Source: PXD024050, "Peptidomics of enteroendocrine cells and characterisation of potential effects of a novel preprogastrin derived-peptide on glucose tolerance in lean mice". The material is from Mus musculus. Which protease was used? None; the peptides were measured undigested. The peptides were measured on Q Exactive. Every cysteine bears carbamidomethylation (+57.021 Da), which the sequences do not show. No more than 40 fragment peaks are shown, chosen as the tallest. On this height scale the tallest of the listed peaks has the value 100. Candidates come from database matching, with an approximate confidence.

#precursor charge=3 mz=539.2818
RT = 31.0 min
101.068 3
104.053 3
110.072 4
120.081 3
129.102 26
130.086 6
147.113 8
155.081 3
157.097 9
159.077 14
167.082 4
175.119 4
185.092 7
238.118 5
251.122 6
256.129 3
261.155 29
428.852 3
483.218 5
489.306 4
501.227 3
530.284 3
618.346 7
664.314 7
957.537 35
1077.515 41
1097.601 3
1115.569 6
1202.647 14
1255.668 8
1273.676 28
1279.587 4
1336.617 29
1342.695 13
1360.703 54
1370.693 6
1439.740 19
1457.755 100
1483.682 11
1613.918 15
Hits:
1. SAPSASGTPNKETAGLK | 0.99
Formula: C67H114N20O26 | Matched intensity: 67% | Backbone bonds with an ion: 9 of 16 | Protein match: Caldesmon 1 (Cald1, E9QA15) | Location: 698-714 | Observed mass: 1614.824 Da | Residues the ladder does not order: S1-A2, G7-T8, P9-K11, T13-L16
Ion assignments: 1457.755: y15+, 1360.703: y14+, 957.537: y9+, 1273.676: y13+, 129.102: y1-H2O+, 1439.740: y15-H2O+, 159.077: b2+, 1202.647: y12+, 1342.695: y14-H2O+, 157.097: int(PS-CO), 1255.668: y13-H2O+, 147.113: y1+, 185.092: int(PS), 618.346: y6+, 130.086: y1-NH3+, 483.218: b6-H2O+, 238.118: b3-H2O+, 489.306: y5+, 167.082: int(PS-H2O), 1097.601: y11-H2O+, 501.227: b6+, 256.129: b3+